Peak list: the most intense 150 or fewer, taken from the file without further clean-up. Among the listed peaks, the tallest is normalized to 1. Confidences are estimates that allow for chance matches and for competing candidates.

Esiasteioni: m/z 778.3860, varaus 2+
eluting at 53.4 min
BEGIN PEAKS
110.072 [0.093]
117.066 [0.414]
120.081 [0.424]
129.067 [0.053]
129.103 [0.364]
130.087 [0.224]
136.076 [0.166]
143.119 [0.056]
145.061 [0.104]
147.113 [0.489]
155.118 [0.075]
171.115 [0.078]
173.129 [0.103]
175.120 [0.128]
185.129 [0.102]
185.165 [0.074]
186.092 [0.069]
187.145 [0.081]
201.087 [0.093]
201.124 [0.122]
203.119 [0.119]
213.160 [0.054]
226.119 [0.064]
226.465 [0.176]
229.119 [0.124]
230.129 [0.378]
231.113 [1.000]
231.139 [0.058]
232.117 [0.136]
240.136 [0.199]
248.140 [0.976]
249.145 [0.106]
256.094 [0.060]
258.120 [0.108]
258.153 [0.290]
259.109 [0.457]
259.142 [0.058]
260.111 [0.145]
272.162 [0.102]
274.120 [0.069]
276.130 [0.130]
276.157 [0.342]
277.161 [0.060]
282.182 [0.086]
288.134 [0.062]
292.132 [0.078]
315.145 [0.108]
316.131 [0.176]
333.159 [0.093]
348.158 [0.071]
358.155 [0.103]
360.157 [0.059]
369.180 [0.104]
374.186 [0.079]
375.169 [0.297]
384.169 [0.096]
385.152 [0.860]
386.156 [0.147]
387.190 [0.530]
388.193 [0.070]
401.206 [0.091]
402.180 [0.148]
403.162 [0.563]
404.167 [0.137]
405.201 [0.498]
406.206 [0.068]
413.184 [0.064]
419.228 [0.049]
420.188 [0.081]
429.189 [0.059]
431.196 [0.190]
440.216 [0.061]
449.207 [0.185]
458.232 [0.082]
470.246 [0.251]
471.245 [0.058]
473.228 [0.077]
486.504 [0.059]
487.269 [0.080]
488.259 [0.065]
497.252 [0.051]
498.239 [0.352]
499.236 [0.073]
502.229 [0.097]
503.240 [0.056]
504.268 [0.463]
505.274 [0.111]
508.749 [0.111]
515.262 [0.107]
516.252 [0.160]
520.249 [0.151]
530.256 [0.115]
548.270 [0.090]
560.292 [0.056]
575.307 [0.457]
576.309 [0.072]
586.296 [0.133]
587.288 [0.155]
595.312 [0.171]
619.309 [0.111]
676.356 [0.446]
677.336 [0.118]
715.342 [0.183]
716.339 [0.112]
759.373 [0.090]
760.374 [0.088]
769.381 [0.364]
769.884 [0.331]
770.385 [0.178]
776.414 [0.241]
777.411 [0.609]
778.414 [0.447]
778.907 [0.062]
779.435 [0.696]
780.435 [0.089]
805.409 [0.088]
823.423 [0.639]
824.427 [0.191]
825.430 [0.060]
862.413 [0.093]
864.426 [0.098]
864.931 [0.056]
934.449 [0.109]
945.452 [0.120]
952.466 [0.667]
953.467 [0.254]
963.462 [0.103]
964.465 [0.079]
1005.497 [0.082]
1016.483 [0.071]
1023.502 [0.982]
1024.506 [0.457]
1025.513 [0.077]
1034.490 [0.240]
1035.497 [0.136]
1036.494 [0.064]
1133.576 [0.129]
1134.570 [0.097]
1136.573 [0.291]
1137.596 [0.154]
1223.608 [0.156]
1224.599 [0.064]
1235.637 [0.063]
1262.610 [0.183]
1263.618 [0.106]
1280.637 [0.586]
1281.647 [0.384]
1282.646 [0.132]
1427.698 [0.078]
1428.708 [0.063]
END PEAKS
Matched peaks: 147.113 -> y_1 +K, 276.157 -> y_2 +E, 405.201 -> y_3 +E, 504.268 -> y_4 +V, 575.307 -> y_5 +A, 676.356 -> y_6 +T, 823.423 -> y_7 +F, 952.466 -> y_8 +E, 1023.502 -> y_9 +A, 1136.573 -> y_10 +L, 1223.608 -> y_11 +S, 1427.698 -> y_13 +FG, 276.130 -> b_2 +QF, 333.159 -> b_3 +G, 420.188 -> b_4 +S, 1280.637 -> b_12, 129.103 -> y_1-H2O, 130.087 -> y_1-NH3, 387.190 -> y_3-H2O, 805.409 -> y_7-H2O, 934.449 -> y_8-H2O, 1005.497 -> y_9-H2O, 560.292 -> y_10-NH3^2+, 258.120 -> b_2-H2O, 259.109 -> b_2-NH3, 315.145 -> b_3-H2O, 316.131 -> b_3-NH3, 402.180 -> b_4-H2O, 403.162 -> b_4-NH3, 515.262 -> b_5-H2O, 516.252 -> b_5-NH3, 586.296 -> b_6-H2O, 587.288 -> b_6-NH3, 715.342 -> b_7-H2O, 862.413 -> b_8-H2O, 963.462 -> b_9-H2O, 1034.490 -> b_10-H2O, 1133.576 -> b_11-H2O, 1262.610 -> b_12-H2O, 248.140 -> a_2, 769.381 -> p-H2O^2+, 117.066 -> int. GS-CO, 143.119 -> int. AV-CO, 145.061 -> int. GS, 171.115 -> int. AV, 173.129 -> int. SL-CO, 185.129 -> int. LA, 201.087 -> int. AE, 201.124 -> int. SL, 229.119 -> int. VE, 272.162 -> int. SLA, 274.120 -> int. FGS-H2O, 292.132 -> int. FGS, 348.158 -> int. AEF, 401.206 -> int. SLAE, 419.228 -> int. FTAV, 449.207 -> int. AEFT, 120.081 -> immonium F, 249.145 -> a_2 iso1, 260.111 -> b_2-NH3 iso1, 277.161 -> y_2 iso1, 388.193 -> y_3-H2O iso1, 404.167 -> b_4-NH3 iso1, 406.206 -> y_3 iso1, 505.274 -> y_4 iso1, 576.309 -> y_5 iso1, 716.339 -> b_7-H2O iso1, 769.884 -> p-H2O^2+ iso1, 770.385 -> p-H2O^2+ iso2, 824.427 -> y_7 iso1, 825.430 -> y_7 iso2, 953.467 -> y_8 iso1, 964.465 -> b_9-H2O iso1, 1024.506 -> y_9 iso1, 1025.513 -> y_9 iso2, 1035.497 -> b_10-H2O iso1, 1036.494 -> b_10-H2O iso2, 1134.570 -> b_11-H2O iso1, 1263.618 -> b_12-H2O iso1, 1281.647 -> b_12 iso1, 1282.646 -> b_12 iso2, 1428.708 -> y_13 iso1
Peptide: QFGSLAEFTAVEEK
Chance of being right: 99%
PTMs: none; Chemical formula: C70H106N16O24; Monoisotopic mass: 1554.7566 Da; Explained intensity: 63%; Observed mass: 1554.757 Da; Residues whose order the peaks leave open: none

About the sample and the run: Protease: trypsin. Acquired with HCD fragmentation.